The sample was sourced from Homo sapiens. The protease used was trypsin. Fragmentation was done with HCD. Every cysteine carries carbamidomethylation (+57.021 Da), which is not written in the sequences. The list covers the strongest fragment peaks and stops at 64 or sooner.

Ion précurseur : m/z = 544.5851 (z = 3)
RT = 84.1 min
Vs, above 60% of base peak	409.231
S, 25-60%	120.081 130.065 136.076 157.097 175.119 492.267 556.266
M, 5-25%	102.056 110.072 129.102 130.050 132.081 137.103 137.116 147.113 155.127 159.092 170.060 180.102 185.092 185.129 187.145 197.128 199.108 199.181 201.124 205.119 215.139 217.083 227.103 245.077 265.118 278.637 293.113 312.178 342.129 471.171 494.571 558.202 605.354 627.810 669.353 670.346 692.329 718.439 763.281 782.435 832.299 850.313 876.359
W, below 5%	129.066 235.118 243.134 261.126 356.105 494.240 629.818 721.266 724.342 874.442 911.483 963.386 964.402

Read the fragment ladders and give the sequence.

The precursor ion at m/z 544.5851 carries charge 3+, so its neutral mass is 1630.733 Da.

y series, read from the C-terminus, beginning at water plus a proton (19.018):
y1 175.119: +156.101 = R
y2 312.178: +137.059 = H
y3 409.231: +97.053 = P
y4 556.266: +147.035 = M(+15.99)
y5 669.353: +113.087 = L/I
y6 782.435: +113.082 = L/I
y7 911.483: +129.048 = E
Between the last y ion and the whole peptide (MH+): 720.26 = a gap, not read here

The b-ion series, read from the N-terminus, with a start of 1.007 (one proton):
b2 185.092: +184.085 = a gap, perhaps P + S
b ion 558.202: +373.110 = a gap, not read here
b ion 721.266: +163.064 = Y
b ion 850.313: +129.047 = E
b ion 963.386: +113.073 = L/I

These singly charged ions give only part of the sequence: [gap 184.085][gap 373.110]YELLM[+15.9949]PHR. I and L are not distinguished.

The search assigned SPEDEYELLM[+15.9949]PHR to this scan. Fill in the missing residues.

The gap of 184.085 is SP, calculated 184.085.
The gap of 373.110 is EDE, calculated 373.112.
The whole peptide comes to 1630.730 Da, against 1630.733 measured.

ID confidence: 99%
Explained peaks:
immonium E 102.06
immonium H 110.07
immonium Y 136.08
a2 157.10
y1 175.12
b2 185.09
int(PE-CO) 199.11
y3 2+ 205.12
int(EL-CO) 215.14
int(ED-CO) 217.08
int(PE) 227.10
int(PH) 235.12
int(EL) 243.13
int(ED) 245.08
int(LM[+15.9949]) 261.13
int(EY-CO) 265.12
y4 2+ 278.64
int(EY) 293.11
y2 312.18
int(PED) 342.13
y3 409.23
int(PEDE) 471.17
y4-CH4SO 492.27
y4 556.27
b5 558.20
y5-CH4SO 605.35
y5 669.35
y6-CH4SO 718.44
b6 721.27
int(PEDEYE) 763.28
y6 782.44
b7-H2O 832.30
b7 850.31
y7 911.48
b8 963.39